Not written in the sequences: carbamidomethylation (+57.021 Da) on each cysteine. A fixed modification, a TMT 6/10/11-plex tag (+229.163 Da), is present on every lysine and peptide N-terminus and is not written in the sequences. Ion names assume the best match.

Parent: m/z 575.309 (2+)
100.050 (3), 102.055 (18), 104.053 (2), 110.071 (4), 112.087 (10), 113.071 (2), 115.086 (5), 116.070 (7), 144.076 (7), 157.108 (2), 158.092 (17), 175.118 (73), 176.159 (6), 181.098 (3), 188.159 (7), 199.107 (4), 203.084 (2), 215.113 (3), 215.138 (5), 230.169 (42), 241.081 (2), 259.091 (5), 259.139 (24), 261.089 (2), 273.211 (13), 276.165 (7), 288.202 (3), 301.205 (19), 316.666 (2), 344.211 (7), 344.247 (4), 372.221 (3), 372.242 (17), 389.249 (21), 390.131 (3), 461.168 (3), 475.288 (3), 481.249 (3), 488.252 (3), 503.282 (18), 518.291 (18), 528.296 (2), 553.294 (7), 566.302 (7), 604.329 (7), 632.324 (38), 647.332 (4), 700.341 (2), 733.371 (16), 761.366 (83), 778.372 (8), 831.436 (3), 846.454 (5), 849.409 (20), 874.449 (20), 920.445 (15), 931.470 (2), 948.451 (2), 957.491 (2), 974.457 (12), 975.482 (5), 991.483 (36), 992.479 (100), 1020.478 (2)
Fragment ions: y1 +R at 175.12, y2 +T at 276.17, y3 +I at 389.25, y4 +E at 518.29, y5 +E at 647.33, y6 +M at 778.37, y7 +A at 849.41, b1 +A at 301.21, b2 +A at 372.24, b3 +M at 503.28, b4 +E at 632.32, b5 +E at 761.37, b6 +I at 874.45, y1-H2O at 157.11, y1-NH3 at 158.09, y2-NH3 at 259.14, y3-NH3 at 372.22, b7-H2O at 957.49, a1 at 273.21, a2 at 344.25, a3 at 475.29, a4 at 604.33, a5 at 733.37, a6 at 846.45, precursor-H2O++ at 566.30, int(AM) at 203.08, int(IT) at 215.14, int(EE-H2O) at 241.08, int(EE) at 259.09, int(ME) at 261.09, int(MEE) at 390.13, int(AMEE) at 461.17, immonium E at 102.06, immonium M at 104.05, immonium R-NH3 at 112.09, intact tag at 230.17
ID: AAMEEITR, 99%
Formula: C45[13C]4H85N12[15N]O16S
Calculated monoisotopic mass: 1148.6062 Da
Backbone bonds with an ion: 7 of 7
From protein: histone deacetylase (NEMVEDRAFT_v1g79092, A7RFA3)
Position in protein: 60-67

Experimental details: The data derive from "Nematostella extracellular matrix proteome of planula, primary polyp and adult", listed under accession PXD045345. The sample analysed here came from Nematostella vectensis. The sample: material: decellularized mesoglea (extracellular matrix). Cleaved with trypsin. Mass spectrometer used: Q Exactive.